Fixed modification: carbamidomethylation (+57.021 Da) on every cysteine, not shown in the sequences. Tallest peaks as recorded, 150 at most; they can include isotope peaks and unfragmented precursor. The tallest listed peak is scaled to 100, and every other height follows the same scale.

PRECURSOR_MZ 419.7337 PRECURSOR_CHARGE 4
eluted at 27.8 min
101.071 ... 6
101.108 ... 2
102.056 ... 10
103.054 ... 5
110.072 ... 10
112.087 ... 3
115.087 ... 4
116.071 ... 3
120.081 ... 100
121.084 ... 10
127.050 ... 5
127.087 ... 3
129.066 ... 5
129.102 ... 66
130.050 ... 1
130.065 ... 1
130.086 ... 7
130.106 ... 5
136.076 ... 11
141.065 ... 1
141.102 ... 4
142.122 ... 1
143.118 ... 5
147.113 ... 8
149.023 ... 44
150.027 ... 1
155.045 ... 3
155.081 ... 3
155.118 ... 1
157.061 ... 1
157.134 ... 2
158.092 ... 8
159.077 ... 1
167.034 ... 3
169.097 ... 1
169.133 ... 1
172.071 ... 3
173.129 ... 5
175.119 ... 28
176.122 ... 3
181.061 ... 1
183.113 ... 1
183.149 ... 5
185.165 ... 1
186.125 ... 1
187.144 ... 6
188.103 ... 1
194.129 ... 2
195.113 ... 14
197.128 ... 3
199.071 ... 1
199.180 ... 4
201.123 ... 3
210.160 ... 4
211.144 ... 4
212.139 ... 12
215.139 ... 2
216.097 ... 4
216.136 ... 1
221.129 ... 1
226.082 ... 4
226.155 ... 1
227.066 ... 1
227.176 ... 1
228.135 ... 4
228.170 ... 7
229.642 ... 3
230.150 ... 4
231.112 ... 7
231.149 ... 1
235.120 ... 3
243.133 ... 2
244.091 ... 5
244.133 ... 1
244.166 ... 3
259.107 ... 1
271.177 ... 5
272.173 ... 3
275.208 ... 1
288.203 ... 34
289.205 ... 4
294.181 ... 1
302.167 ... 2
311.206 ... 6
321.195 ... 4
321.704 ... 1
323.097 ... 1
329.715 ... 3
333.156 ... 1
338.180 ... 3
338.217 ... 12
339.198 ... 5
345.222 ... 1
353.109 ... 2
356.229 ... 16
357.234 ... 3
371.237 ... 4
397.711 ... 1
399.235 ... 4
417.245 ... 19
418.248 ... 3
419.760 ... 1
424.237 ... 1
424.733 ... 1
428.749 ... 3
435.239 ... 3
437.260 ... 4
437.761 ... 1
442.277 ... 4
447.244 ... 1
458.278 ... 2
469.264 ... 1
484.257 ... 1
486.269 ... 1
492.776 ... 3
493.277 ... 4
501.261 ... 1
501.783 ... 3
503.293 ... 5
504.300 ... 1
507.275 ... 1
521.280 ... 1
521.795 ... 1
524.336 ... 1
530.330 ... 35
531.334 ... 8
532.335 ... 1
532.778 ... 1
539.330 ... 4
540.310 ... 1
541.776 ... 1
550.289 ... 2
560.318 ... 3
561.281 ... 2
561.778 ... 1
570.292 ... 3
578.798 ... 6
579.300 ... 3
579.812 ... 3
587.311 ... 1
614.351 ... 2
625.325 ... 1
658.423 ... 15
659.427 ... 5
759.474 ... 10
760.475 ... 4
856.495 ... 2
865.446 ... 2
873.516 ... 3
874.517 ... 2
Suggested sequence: KVQFGNENTKLELR (confidence 99%)
Modified residues: none | Formula: C73H122N22O23 | Protein's organism: Homo sapiens | Precursor neutral mass: 1674.906 Da | Residues whose order the peaks leave open: K1-V2
Assignments: 120.081 -> imm. F; 530.330 -> y4; 288.203 -> y2; 175.119 -> y1; 417.245 -> y3; 356.229 -> b3; 658.423 -> y5; 212.139 -> internal TK-H2O; 338.217 -> b3-H2O; 102.056 -> imm. E; 759.474 -> y6; 121.084 -> imm. F 13C; 531.334 -> y4 13C; 158.092 -> y1-NH3; 228.170 -> b2; 578.798 -> y10-NH3^2; 101.071 -> imm. Q; 339.198 -> b3-NH3; 244.091 -> internal NE; 503.293 -> b4; 659.427 -> y5 13C; 271.177 -> y2-NH3; 211.144 -> b2-NH3; 371.237 -> y6-H2O^2; 226.082 -> internal NE-H2O; 210.160 -> b2-H2O; 399.235 -> y3-H2O; 228.135 -> internal VQ; 289.205 -> y2 13C; 437.260 -> y7^2; 216.097 -> internal NT; 230.150 -> internal TK; 760.475 -> y6 13C; 873.516 -> y7; 579.300 -> y10-NH3^2 13C; 112.087 -> imm. R-NH3; 560.318 -> b5; 329.715 -> y5^2; 418.248 -> y3 13C; 428.749 -> y7-NH3^2; 492.776 -> y8-H2O^2; 172.071 -> internal GN; 176.122 -> y1 13C; 501.783 -> y8^2; 357.234 -> b3 13C; 856.495 -> y7-NH3; 215.139 -> internal LE-CO; 243.133 -> internal LE; 550.289 -> y9-NH3^2; 874.517 -> y7 13C; 101.108 -> a1; 587.311 -> y10^2; 532.335 -> y4 13C2; 486.269 -> b4-NH3; 437.761 -> y7^2 13C; 333.156 -> internal QFG; 504.300 -> b4 13C; 188.103 -> internal NT-CO

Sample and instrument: Organism of origin: Homo sapiens. Cells stimulated with IL-1beta, fractionated into secreted, cytoplasmic and nuclear fractions; tryptic digests analysed by data-dependent bottom-up LC-MS/MS on a Q Exactive Orbitrap, label-free quantification with MaxQuant. Conditions of this sample: strain: HUVEC (primary human umbilical vein endothelial cells); material: endothelial cells; treatment: interleukin 1-beta; extract: nuclear protein fraction; method: label-free DDA, Q Exactive. The digestion used trypsin. Fragment ions were generated by HCD.